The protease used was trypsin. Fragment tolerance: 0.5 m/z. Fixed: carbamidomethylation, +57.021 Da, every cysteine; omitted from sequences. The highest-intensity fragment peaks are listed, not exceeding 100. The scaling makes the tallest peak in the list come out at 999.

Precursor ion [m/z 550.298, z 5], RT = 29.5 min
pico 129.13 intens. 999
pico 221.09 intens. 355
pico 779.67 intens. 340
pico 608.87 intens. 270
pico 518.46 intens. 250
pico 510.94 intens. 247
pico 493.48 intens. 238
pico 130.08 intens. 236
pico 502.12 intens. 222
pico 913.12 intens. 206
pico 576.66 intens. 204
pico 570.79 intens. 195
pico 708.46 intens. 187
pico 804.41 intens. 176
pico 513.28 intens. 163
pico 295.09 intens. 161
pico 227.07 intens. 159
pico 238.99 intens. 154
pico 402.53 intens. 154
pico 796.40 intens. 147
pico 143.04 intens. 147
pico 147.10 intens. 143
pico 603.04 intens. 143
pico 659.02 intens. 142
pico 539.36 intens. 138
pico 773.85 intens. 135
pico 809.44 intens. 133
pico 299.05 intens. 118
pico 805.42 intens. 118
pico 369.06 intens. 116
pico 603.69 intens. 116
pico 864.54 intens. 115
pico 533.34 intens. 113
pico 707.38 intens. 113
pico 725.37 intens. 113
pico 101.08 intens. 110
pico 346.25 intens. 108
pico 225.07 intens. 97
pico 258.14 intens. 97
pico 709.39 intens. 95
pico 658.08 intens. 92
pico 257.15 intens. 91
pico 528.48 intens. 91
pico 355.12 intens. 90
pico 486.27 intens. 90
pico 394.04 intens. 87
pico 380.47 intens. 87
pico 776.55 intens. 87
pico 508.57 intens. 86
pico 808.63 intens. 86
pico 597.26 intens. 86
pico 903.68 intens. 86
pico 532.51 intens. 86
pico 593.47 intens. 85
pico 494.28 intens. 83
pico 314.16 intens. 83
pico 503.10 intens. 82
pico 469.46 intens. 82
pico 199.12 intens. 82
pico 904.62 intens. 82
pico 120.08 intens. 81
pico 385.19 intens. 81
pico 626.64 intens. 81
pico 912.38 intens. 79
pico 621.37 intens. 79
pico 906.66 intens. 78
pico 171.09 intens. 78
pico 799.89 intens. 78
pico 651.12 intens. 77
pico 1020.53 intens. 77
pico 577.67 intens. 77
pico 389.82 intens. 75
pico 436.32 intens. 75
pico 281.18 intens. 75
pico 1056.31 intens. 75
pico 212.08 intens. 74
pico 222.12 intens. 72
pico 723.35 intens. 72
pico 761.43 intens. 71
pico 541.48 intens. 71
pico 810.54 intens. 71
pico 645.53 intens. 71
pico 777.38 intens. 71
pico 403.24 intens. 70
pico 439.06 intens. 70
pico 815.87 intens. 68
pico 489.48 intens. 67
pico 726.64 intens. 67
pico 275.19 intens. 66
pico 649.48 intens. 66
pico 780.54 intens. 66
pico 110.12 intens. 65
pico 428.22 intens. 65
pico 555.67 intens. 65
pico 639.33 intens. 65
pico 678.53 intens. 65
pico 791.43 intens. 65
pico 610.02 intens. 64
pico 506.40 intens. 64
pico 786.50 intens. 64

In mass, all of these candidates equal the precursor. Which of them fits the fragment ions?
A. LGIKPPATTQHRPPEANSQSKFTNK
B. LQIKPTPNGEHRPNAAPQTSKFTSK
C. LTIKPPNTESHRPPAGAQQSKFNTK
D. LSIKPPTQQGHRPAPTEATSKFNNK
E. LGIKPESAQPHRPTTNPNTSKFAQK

Answer: E
Series b and y, matched ions: 11 for A, 10 for B, 8 for C, 12 for D and 22 for E.

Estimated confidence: 99%
Peak annotations: 147.10 [y1 +K]; 275.19 [y2 +Q]; 346.25 [y3 +A]; 493.48 [y4 +F]; 708.46 [y6 +SK]; 809.44 [y7 +T]; 779.67 [y21^3]; 171.09 [b2 +LG]; 725.37 [b7]; 796.40 [b8 +A]; 658.08 [b12^2]; 129.13 [y1-H2O]; 257.15 [y2-H2O]; 258.14 [y2-NH3]; 791.43 [y7-H2O]; 707.38 [b7-H2O]; 110.12 [H immonium]; 120.08 [F immonium]; 494.28 [y4 isotope]; 709.39 [y6 isotope]; 810.54 [y7 isotope]